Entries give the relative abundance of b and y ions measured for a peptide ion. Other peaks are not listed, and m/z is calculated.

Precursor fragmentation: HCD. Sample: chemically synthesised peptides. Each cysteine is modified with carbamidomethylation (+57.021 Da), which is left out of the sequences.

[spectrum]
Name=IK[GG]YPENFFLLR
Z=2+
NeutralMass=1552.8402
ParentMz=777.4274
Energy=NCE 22
1) 175.119 400 "y1"
2) 288.203 300 "y2"
3) 356.229 4599 "b2"
4) 401.287 300 "y3"
5) 518.285 100 "y8^2"
6) 519.293 5497 "b3"
7) 548.355 300 "y4"
8) 599.816 700 "y9^2"
9) 695.424 200 "y5"
10) 720.885 2300 "y10^2"
11) 745.388 200 "b5"
12) 809.467 400 "y6"
13) 859.431 100 "b6"
14) 938.509 200 "y7"
15) 1006.499 200 "b7"
16) 1035.562 9599 "y8"
17) 1153.568 200 "b8"
18) 1198.625 9999 "y9"
19) 1266.652 200 "b9"
20) 1379.736 300 "b10"

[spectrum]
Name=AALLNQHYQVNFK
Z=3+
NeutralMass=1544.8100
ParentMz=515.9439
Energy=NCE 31
1) 143.081 2700 "b2"
2) 147.113 2300 "y1"
3) 256.166 1500 "b3"
4) 294.181 1300 "y2"
5) 408.224 1700 "y3"
6) 468.240 1200 "y7^2"
7) 507.293 900 "y4"
8) 589.291 7402 "y9^2"
9) 635.351 1400 "y5"
10) 645.833 9999 "y10^2"
11) 702.375 7900 "y11^2"
12) 737.894 2600 "y12^2"
13) 798.414 2099 "y6"
14) 935.473 2500 "y7"
15) 1063.532 500 "y8"
16) 1177.575 600 "y9"

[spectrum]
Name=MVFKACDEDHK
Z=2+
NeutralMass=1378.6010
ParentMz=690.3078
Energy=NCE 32
1) 147.113 2700 "y1"
2) 231.116 6699 "b2"
3) 284.172 6899 "y2"
4) 378.185 1200 "b3"
5) 399.199 800 "y3"
6) 501.719 2199 "y8^2"
7) 506.280 700 "b4"
8) 528.241 1400 "y4"
9) 575.253 5698 "y9^2"
10) 577.317 1600 "b5"
11) 624.788 1000 "y10^2"
12) 643.268 600 "y5"
13) 737.347 500 "b6"
14) 803.299 2900 "y6"
15) 874.336 9999 "y7"
16) 981.417 600 "b8"
17) 1002.431 3701 "y8"
18) 1096.444 2199 "b9"
19) 1149.499 5000 "y9"
20) 1248.568 900 "y10"

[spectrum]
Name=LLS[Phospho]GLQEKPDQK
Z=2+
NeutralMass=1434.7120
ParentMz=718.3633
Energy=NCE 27
1) 147.113 1400 "y1"
2) 227.175 1200 "b2"
3) 275.171 9999 "y2"
4) 394.174 2199 "b3"
5) 487.251 7299 "y4"
6) 521.780 2600 "y9^2"
7) 605.279 3999 "y10^2"
8) 615.346 3100 "y5"
9) 692.338 700 "b6"
10) 744.389 2400 "y6"
11) 821.380 1000 "b7"
12) 872.447 3601 "y7"
13) 949.475 1100 "b8"
14) 985.531 500 "y8"
15) 1042.553 3000 "y9"
16) 1161.555 4299 "b10"
17) 1209.551 1400 "y10"

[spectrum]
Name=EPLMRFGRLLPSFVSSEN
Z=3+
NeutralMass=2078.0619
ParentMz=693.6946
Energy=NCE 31
1) 133.061 9999 "y1"
2) 262.103 1100 "y2"
3) 349.135 600 "y3"
4) 436.167 700 "y4"
5) 535.236 100 "y5"
6) 607.347 700 "b10^2"
7) 699.390 900 "b12^2"
8) 772.924 3999 "b13^2"
9) 822.458 4199 "b14^2"
10) 865.974 3100 "b15^2"
11) 909.490 3798 "b16^2"
12) 974.011 8100 "b17^2"
13) 975.517 1400 "y17^2"
14) 987.519 700 "b8"

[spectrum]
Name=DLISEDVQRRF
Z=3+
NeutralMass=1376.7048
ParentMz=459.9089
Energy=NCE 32
1) 166.086 400 "y1"
2) 229.118 1200 "b2"
3) 322.187 200 "y2"
4) 353.211 1800 "y5^2"
5) 410.725 800 "y6^2"
6) 475.246 500 "y7^2"
7) 518.762 7797 "y8^2"
8) 575.304 9999 "y9^2"
9) 631.846 100 "y10^2"

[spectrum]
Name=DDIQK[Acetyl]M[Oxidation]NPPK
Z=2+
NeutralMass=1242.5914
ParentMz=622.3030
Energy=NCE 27
1) 147.113 1500 "y1"
2) 231.061 1600 "b2"
3) 244.166 3999 "y2"
4) 341.218 9999 "y3"
5) 344.145 1899 "b3"
6) 450.734 3798 "y7^2"
7) 455.261 1700 "y4"
8) 507.276 4299 "y8^2"
9) 602.297 4799 "y5"
10) 642.309 2800 "b5"
11) 772.402 7402 "y6"
12) 900.461 7499 "y7"
13) 903.388 1800 "b7"

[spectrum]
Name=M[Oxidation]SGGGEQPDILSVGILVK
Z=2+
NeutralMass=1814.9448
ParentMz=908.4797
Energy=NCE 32
1) 147.113 1000 "y1"
2) 235.075 2500 "b2"
3) 246.181 1200 "y2"
4) 292.096 600 "b3"
5) 349.118 800 "b4"
6) 359.265 1800 "y3"
7) 406.139 400 "b5"
8) 472.349 300 "y4"
9) 529.371 3200 "y5"
10) 535.182 1000 "b6"
11) 577.363 200 "y11^2"
12) 628.439 1200 "y6"
13) 663.240 1300 "b7"
14) 715.471 2800 "y7"
15) 828.555 2199 "y8"
16) 941.639 1100 "y9"
17) 988.404 300 "b10"
18) 1056.666 700 "y10"
19) 1101.488 200 "b11"
20) 1153.719 9999 "y11"
21) 1281.778 800 "y12"
22) 1344.610 300 "b14"
23) 1410.820 400 "y13"
24) 1467.842 400 "y14"
25) 1524.863 500 "y15"
26) 1581.885 400 "y16"

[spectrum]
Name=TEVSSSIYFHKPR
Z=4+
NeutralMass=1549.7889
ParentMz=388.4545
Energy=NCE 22
1) 175.119 300 "y1"
2) 231.098 1800 "b2"
3) 269.166 1700 "y4^2"
4) 272.172 700 "y2"
5) 320.852 400 "y7^3"
6) 330.166 800 "b3"
7) 342.701 1400 "y5^2"
8) 349.863 300 "y8^3"
9) 400.267 800 "y3"
10) 417.198 600 "b4"
11) 424.232 9999 "y6^2"
12) 480.774 3999 "y7^2"
13) 504.230 200 "b5"
14) 524.290 2500 "y8^2"
15) 537.326 1100 "y4"
16) 567.806 900 "y9^2"
17) 591.262 400 "b6"
18) 611.322 1000 "y10^2"
19) 684.394 500 "y5"
20) 847.457 200 "y6"

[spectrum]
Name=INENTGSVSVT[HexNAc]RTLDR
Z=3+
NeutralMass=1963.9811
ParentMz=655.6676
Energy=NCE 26
1) 175.119 400 "y1"
2) 228.134 2800 "b2"
3) 357.177 900 "b3"
4) 471.220 300 "b4"
5) 572.267 200 "b5"
6) 575.807 500 "y8^2"
7) 625.341 400 "y9^2"
8) 668.857 500 "y10^2"
9) 697.368 4299 "y11^2"
10) 747.892 3100 "y12^2"
11) 804.913 4799 "y13^2"
12) 869.434 9999 "y14^2"
13) 926.456 5600 "y15^2"

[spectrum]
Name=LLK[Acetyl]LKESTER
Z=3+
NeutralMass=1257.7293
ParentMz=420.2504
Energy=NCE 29
1) 175.119 1200 "y1"
2) 227.175 500 "b2"
3) 304.162 300 "y2"
4) 375.193 700 "y6^2"
5) 397.281 1100 "b3"
6) 405.209 500 "y3"
7) 431.735 700 "y7^2"
8) 492.241 1800 "y4"
9) 516.788 9999 "y8^2"
10) 573.330 6899 "y9^2"
11) 621.284 2400 "y5"
12) 749.379 2700 "y6"
13) 862.463 2199 "y7"

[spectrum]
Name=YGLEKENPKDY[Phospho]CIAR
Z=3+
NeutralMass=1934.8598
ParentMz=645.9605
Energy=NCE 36
1) 175.119 3501 "y1"
2) 221.092 5297 "b2"
3) 246.156 1800 "y2"
4) 334.176 1100 "b3"
5) 359.240 1000 "y3"
6) 463.219 700 "b4"
7) 503.215 2099 "y7^2"
8) 519.271 1500 "y4"
9) 551.741 9501 "y8^2"
10) 587.791 500 "b10^2"
11) 608.763 2800 "y9^2"
12) 673.284 1400 "y10^2"
13) 720.356 700 "b6"
14) 737.331 7201 "y11^2"
15) 762.300 5097 "y5"
16) 801.853 4199 "y12^2"
17) 834.399 1200 "b7"
18) 858.395 2400 "y13^2"
19) 877.327 9999 "y6"
20) 886.906 5800 "y14^2"
21) 1005.422 1800 "y7"
22) 1102.475 7099 "y8"
23) 1216.518 1800 "y9"
24) 1345.561 300 "y10"

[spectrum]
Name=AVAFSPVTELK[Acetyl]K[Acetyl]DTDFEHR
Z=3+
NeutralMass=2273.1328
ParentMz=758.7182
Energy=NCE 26
1) 171.113 5698 "b2"
2) 175.119 500 "y1"
3) 242.150 2800 "b3"
4) 312.178 1200 "y2"
5) 441.220 200 "y3"
6) 476.250 900 "b5"
7) 588.289 900 "y4"
8) 630.304 300 "y9^2"
9) 801.892 2700 "y12^2"
10) 804.363 1200 "y6"
11) 851.426 400 "y13^2"
12) 899.952 9999 "y14^2"
13) 919.390 1999 "y7"
14) 943.468 6699 "y15^2"
15) 1017.002 3501 "y16^2"
16) 1052.521 6899 "y17^2"
17) 1089.496 1700 "y8"
18) 1259.601 900 "y9"
19) 1372.686 800 "y10"
20) 1501.728 300 "y11"
21) 1602.776 300 "y12"

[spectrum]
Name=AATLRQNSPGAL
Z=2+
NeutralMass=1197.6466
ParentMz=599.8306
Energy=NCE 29
1) 132.102 1000 "y1"
2) 143.081 800 "b2"
3) 203.139 1200 "y2"
4) 244.129 1100 "b3"
5) 260.160 300 "y3"
6) 357.213 9198 "y4"
7) 421.728 800 "y8^2"
8) 444.245 1200 "y5"
9) 470.254 300 "b9^2"
10) 498.765 2500 "b10^2"
11) 513.314 1400 "b5"
12) 528.793 400 "y10^2"
13) 534.283 1800 "b11^2"
14) 558.288 100 "y6"
15) 641.373 600 "b6"
16) 686.347 200 "y7"
17) 755.416 1800 "b7"
18) 842.448 9999 "y8"
19) 955.532 700 "y9"
20) 996.522 1500 "b10"
21) 1056.580 900 "y10"
22) 1067.559 1200 "b11"